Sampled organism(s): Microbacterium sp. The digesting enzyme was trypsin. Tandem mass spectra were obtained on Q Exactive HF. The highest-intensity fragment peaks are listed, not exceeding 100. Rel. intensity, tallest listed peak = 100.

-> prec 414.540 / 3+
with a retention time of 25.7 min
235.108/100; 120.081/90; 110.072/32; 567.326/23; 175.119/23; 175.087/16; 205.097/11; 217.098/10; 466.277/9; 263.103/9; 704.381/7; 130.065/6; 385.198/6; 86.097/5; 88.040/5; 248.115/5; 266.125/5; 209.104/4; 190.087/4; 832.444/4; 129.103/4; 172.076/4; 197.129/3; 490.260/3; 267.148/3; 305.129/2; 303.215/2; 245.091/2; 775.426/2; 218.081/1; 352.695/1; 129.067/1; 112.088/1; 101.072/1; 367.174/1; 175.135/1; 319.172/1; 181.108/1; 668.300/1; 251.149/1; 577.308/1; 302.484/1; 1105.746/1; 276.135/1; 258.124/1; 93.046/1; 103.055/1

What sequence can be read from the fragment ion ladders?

A precursor at m/z 414.540 with charge 3+ means a neutral mass of 1240.598 Da.

Take water plus a proton (19.018) as the start and read the y series from the C-terminus:
y1 175.119: +156.101 = R
y2 303.215: +128.096 = K
y3 466.277: +163.062 = Y
y4 567.326: +101.049 = T
y5 704.381: +137.055 = H
y6 775.426: +71.045 = A
y7 832.444: +57.018 = G
End of the y ladder to MH+: 409.16 = an unread stretch

Sequence with mass gaps: [409.16 Da]GAHTYKR.

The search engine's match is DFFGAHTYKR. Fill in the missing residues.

DFF weighs 409.164, for the gap of 409.16.
Its calculated mass is 1240.599 Da, and the precursor gives 1240.598.

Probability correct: 99%
Peaks accounted for: 88.040 a1 | 101.072 int(GA-CO) | 110.072 immonium H | 112.088 immonium R-NH3 | 120.081 immonium F | 129.067 int(GA) | 175.119 y1 | 181.108 int(AH-CO) | 205.097 int(FG) | 209.104 int(AH) | 235.108 a2 | 245.091 b2-H2O | 263.103 b2 | 266.125 int(GAH) | 276.135 int(FGA) | 303.215 y2 | 352.695 y5^2 | 367.174 int(GAHT) | 466.277 y3 | 490.260 y8^2 | 567.326 y4 | 704.381 y5 | 775.426 y6 | 832.444 y7